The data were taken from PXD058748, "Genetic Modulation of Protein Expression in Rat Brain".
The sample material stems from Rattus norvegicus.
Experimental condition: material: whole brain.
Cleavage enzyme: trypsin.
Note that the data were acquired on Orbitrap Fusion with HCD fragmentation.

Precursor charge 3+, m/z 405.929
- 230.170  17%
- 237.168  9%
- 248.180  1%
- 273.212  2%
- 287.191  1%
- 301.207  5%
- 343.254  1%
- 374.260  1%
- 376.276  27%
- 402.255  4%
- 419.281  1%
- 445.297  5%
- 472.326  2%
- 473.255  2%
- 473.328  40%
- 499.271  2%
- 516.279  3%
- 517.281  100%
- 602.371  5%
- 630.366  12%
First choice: [+229.1629]-ATDILPK[+229.1629] (very likely)
PTMs: a TMT 6/10/11-plex tag on the N-terminus and a TMT 6/10/11-plex tag on K7
Chemical formula: C50[13C]8H100N10[15N]2O15
Calculated mass: 1214.7640 Da
Intensity explained: 93%
Cleavages seen: 6 of 6
Organism: Rattus norvegicus
Peak labels: [(230.170, "tag ion"), (237.168, "y2++"), (273.212, "a1"), (301.207, "b1"), (374.260, "a2"), (376.276, "y1"), (402.255, "b2"), (473.328, "y2"), (499.271, "b3-H2O"), (517.281, "b3"), (602.371, "a4"), (630.366, "b4")]